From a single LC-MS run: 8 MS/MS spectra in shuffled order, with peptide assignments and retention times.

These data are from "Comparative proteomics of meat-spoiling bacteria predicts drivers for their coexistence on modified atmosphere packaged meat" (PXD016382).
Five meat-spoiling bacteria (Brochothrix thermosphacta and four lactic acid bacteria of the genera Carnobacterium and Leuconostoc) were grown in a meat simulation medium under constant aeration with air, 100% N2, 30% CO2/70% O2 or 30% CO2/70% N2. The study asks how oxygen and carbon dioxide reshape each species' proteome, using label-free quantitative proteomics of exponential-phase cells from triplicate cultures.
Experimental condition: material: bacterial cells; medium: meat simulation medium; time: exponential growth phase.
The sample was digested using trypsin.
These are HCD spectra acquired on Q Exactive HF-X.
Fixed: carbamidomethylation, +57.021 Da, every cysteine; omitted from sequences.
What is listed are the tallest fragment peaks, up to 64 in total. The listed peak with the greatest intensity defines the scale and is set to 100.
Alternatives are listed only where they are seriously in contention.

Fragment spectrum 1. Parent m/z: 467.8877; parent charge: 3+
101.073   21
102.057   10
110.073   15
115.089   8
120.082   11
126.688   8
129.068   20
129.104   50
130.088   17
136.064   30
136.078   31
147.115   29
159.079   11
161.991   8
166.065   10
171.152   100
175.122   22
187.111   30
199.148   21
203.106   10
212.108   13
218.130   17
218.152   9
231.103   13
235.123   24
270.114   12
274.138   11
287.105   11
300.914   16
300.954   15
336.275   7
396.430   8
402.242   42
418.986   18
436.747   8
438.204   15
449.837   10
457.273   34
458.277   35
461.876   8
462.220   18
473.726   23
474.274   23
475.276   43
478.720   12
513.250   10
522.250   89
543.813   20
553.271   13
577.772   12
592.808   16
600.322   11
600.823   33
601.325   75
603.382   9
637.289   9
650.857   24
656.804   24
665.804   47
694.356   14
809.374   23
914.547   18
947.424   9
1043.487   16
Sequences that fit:
* AGTEPHDYEPSAK [99%]
Peak assignments:
  101.073 a2
  102.057 imm. E
  110.073 imm. H
  129.068 b2
  129.104 y1-H2O
  130.088 y1-NH3
  136.078 imm. Y
  147.115 y1
  212.108 b3-H2O
  218.152 y2
  402.242 y4
  438.204 b5-H2O
  461.876 prec-H2O+++
  473.726 y8++
  513.250 y9-H2O++
  522.250 y9++
  577.772 y10-H2O++
  637.289 y11++
  656.804 y12-H2O++
  665.804 y12++
  694.356 y6
  809.374 y7
  1043.487 y9
Eluted at 26.0 min

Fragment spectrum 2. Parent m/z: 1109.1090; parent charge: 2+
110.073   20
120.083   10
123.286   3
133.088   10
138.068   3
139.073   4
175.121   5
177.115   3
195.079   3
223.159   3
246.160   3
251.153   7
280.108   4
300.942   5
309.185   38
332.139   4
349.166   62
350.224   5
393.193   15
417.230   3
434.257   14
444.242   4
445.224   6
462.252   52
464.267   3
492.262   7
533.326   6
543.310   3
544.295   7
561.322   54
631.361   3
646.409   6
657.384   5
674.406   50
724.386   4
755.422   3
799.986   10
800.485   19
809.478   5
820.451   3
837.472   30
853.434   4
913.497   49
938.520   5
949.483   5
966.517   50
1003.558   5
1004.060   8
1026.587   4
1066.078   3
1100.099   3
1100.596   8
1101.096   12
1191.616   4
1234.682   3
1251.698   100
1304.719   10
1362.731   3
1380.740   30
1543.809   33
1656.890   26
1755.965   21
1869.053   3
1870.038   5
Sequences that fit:
* PNHIVLYEPQIPANTGNIAR [95%]
Peak assignments:
  110.073 imm. H
  175.121 y1
  195.079 b2-NH3
  223.159 internal HI-CO
  246.160 y2
  251.153 internal HI
  332.139 b3-NH3
  349.166 b3
  350.224 internal HIV
  434.257 a4
  444.242 b4-H2O
  445.224 b4-NH3
  462.252 b4
  464.267 internal NHIV
  533.326 a5
  543.310 b5-H2O
  544.295 b5-NH3
  561.322 b5
  631.361 y6
  646.409 a6
  657.384 b6-NH3
  674.406 b6
  809.478 a7
  820.451 b7-NH3
  837.472 b7
  913.497 y9
  938.520 a8
  949.483 b8-NH3
  966.517 b8
  1003.558 y18++
  1004.060 y18++ isotope
  1026.587 y10
  1100.099 prec-H2O++
  1100.596 prec-NH3++
  1101.096 prec-NH3++ isotope
  1234.682 y12-NH3
  1251.698 y12
  1304.719 b11
  1362.731 y13-H2O
  1380.740 y13
  1543.809 y14
  1656.890 y15
  1755.965 y16
  1869.053 y17
Eluted at 48.3 min

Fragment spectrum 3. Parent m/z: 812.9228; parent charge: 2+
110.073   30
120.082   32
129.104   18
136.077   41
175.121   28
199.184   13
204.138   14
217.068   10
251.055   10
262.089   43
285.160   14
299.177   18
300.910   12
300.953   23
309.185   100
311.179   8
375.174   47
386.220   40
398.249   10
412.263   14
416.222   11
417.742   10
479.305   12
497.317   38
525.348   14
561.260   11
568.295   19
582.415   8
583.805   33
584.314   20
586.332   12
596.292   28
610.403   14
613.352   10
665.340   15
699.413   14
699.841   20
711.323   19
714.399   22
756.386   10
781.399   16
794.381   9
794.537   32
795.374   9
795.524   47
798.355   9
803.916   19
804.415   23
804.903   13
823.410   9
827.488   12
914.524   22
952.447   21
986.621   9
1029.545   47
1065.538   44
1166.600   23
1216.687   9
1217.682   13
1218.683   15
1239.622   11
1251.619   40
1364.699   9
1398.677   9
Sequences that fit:
* (pyro)-QIAYHDSLTNLPNR [99%]
Peak assignments:
  110.073 imm. H
  136.077 imm. Y
  175.121 y1
  386.220 y3
  416.222 internal SLTN
  568.295 a5
  583.805 y10++
  596.292 b5
  613.352 y5
  665.340 y11++
  711.323 b6
  714.399 y6
  798.355 b7
  803.916 prec-H2O++
  804.415 prec-NH3++
  827.488 y7
  914.524 y8
  1029.545 y9
  1166.600 y10
  1239.622 b11
Eluted at 45.7 min

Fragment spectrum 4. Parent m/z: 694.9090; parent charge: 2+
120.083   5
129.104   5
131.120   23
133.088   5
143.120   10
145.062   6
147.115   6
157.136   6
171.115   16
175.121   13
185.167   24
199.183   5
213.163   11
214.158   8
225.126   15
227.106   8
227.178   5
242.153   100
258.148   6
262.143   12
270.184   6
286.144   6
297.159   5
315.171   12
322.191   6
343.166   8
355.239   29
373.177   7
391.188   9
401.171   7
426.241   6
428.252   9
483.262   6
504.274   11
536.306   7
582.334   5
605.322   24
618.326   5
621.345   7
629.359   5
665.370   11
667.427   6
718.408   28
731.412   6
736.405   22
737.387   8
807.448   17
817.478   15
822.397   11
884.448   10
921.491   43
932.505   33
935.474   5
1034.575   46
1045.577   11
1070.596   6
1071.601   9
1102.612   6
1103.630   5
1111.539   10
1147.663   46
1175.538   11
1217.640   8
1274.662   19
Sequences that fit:
* LQILNAAYEVVR [99%]
Peak assignments:
  175.121 y1
  199.183 internal IL-CO
  214.158 a2
  225.126 b2-NH3
  227.178 internal IL
  242.153 b2
  355.239 b3
  629.359 y11-H2O++
  665.370 y5
  736.405 y6
  807.448 y7
  921.491 y8
  1034.575 y9
  1147.663 y10
Eluted at 55.6 min

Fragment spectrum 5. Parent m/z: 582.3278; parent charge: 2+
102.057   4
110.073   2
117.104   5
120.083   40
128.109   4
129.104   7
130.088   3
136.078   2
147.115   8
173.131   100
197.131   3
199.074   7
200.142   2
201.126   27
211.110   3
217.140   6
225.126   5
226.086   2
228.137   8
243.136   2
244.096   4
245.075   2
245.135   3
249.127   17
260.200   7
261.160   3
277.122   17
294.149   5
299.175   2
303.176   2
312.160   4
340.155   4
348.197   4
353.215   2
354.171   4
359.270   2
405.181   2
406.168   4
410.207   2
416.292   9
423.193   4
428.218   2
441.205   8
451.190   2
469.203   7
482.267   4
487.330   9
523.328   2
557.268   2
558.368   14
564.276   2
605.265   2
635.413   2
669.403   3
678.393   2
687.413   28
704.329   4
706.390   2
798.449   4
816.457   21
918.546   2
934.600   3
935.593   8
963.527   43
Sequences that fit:
* SIFEEAAGVLK [99%]
Peak assignments:
  102.057 imm. E
  120.083 imm. F
  129.104 y1-H2O
  130.088 y1-NH3
  147.115 y1
  173.131 a2
  201.126 b2
  228.137 internal AGV
  249.127 internal FE-CO
  260.200 y2
  277.122 internal FE
  299.175 internal AAGV
  348.197 b3
  359.270 y3
  406.168 internal FEE
  416.292 y4
  482.267 y9++
  487.330 y5
  558.368 y6
  669.403 y7-H2O
  687.413 y7
  798.449 y8-H2O
  816.457 y8
  963.527 y9
Eluted at 54.9 min

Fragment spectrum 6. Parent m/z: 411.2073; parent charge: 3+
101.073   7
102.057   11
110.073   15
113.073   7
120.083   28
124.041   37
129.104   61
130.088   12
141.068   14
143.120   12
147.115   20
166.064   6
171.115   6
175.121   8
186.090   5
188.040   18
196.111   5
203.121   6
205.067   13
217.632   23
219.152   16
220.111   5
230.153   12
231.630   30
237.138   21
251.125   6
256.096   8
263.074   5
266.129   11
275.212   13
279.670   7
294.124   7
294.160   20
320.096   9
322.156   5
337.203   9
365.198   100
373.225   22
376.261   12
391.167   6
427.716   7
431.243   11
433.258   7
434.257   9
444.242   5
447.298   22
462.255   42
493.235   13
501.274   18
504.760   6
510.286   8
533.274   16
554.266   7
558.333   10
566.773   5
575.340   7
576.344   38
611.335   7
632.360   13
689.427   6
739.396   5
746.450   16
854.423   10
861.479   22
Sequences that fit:
* VFMDQTHPTR [99%]
Peak assignments:
  101.073 imm. Q
  110.073 imm. H
  120.083 imm. F
  175.121 y1
  219.152 a2
  373.225 y3
  427.716 y7++
  493.235 y8++
  510.286 y4
  566.773 y9++
  611.335 y5
  739.396 y6
  854.423 y7
Another precursor seems to contribute: VHGAPLGM(ox)DGIEATKK/4 at m/z 410.72, with y1 147.115, b2 237.138, y2 275.212, b3 294.160, b4 365.198, y3 376.261, y4 447.298, b5 462.255, b6 575.340, y5 576.344, b7 632.360, y6 689.427, y7 746.450, y8 861.479
Eluted at 30.2 min

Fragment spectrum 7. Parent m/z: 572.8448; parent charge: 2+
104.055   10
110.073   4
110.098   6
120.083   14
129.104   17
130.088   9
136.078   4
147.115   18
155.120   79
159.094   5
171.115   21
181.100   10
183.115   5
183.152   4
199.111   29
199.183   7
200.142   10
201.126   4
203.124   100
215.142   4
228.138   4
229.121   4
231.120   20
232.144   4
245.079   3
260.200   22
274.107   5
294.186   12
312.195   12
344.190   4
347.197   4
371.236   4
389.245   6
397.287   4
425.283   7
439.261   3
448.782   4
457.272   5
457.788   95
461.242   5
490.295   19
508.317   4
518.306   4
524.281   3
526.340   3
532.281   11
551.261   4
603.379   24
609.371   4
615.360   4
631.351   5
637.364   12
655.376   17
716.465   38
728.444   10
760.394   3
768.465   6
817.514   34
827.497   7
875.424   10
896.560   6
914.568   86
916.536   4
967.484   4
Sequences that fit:
* VMPTILTEIK [99%]
Peak assignments:
  104.055 imm. M
  129.104 y1-H2O
  130.088 y1-NH3
  147.115 y1
  171.115 internal PT-CO
  181.100 internal PT-H2O
  199.111 internal PT
  203.124 a2
  215.142 internal TI
  231.120 b2
  260.200 y2
  294.186 internal PTI-H2O
  312.195 internal PTI
  371.236 y3-H2O
  389.245 y3
  425.283 internal PTIL
  448.782 y8-H2O++
  457.272 internal ILTE
  457.788 y8++
  490.295 y4
  603.379 y5
  655.376 internal PTILTE
  716.465 y6
  817.514 y7
  896.560 y8-H2O
  914.568 y8
Another precursor seems to contribute: FKIEPIIDEVANAEK/3 at m/z 572.65, with y3 347.197, y4 461.242, b4 518.306, y5 532.281, b5 615.360, y6 631.351, b6 728.444, y7 760.394, y8 875.424
Eluted at 54.4 min

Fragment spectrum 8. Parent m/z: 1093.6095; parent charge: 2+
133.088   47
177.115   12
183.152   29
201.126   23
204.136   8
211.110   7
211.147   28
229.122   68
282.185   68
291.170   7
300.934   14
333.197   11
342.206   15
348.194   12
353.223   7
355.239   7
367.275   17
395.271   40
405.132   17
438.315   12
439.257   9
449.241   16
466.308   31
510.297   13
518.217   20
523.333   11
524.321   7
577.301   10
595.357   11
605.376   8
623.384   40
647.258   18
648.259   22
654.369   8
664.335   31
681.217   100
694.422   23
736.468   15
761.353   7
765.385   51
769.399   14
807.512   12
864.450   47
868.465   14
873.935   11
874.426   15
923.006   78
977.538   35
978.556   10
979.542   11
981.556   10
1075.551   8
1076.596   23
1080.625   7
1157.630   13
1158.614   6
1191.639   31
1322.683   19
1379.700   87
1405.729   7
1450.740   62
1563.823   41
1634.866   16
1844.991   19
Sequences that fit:
* EVIPLALAGMDVIVTSQTGSGK [99%]
Peak assignments:
  183.152 internal IP-CO
  201.126 a2
  204.136 y2
  211.110 b2-H2O
  211.147 internal IP
  229.122 b2
  282.185 internal PLA
  291.170 y3
  342.206 b3
  348.194 y4
  395.271 internal IPLA
  439.257 b4
  449.241 y5
  466.308 internal PLALA
  523.333 internal PLALAG
  577.301 y6
  605.376 b6-H2O
  623.384 b6
  664.335 y7
  736.468 b7
  765.385 y8
  807.512 b8
  864.450 y9
  923.006 y19++
  977.538 y10
  979.542 y20++
  1076.596 y11
  1191.639 y12
  1322.683 y13
  1379.700 y14
  1450.740 y15
  1563.823 y16
  1634.866 y17
  1844.991 y19
Eluted at 65.3 min